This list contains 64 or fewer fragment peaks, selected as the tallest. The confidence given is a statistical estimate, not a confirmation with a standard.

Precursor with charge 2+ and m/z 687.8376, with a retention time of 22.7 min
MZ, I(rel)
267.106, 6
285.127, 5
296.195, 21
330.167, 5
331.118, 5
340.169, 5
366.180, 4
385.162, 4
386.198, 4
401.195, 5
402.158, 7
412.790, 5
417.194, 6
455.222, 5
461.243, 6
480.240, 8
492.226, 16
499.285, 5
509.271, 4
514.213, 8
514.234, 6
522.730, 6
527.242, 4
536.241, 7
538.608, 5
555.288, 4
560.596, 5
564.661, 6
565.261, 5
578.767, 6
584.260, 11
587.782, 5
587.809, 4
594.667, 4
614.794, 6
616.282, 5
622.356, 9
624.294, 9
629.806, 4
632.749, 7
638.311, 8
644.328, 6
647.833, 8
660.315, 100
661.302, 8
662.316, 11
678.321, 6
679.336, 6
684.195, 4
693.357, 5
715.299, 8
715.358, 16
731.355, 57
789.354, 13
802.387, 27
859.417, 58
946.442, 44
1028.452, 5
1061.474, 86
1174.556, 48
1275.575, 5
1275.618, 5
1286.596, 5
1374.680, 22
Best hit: VTLDSGAAPASEEK (prob. 0.99)
Chemical formula: C57H95N15O24; Calculated mass: 1373.6674 Da; Mass error: -4.9 ppm; Explained intensity: 70%; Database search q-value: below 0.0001; Source protein: Eukaryotic translation initiation factor 5B (EIF5B, F1N6Y7); Location: 286-299; Taxon: Bos taurus; Neutral mass: 1373.661 Da
Interpreted peaks:
660.315: y_6
1061.474: y_11
859.417: y_9
731.355: y_7
1174.556: y_12
946.442: y_10
802.387: y_8
1374.680: p
296.195: b_3-H2O
492.226: y_4
715.358: b_8
638.311: y_13^2
514.213: internal PASEE
644.328: b_7
417.194: internal TLDS
522.730: y_11-NH3^2
679.336: p-NH3^2
578.767: y_12-H2O^2
330.167: internal TLD
1275.618: y_13
587.782: y_12^2
555.288: b_6-H2O
629.806: y_13-NH3^2
366.180: y_7^2

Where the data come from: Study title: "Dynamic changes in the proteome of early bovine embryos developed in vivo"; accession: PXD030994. Sample: Bos taurus. The sample: strain: Holstein (donor dams); material: pooled embryos; setting: developed in vivo; time: 8-12 cell stage. Cleavage enzyme: trypsin. MS/MS acquired on timsTOF Pro.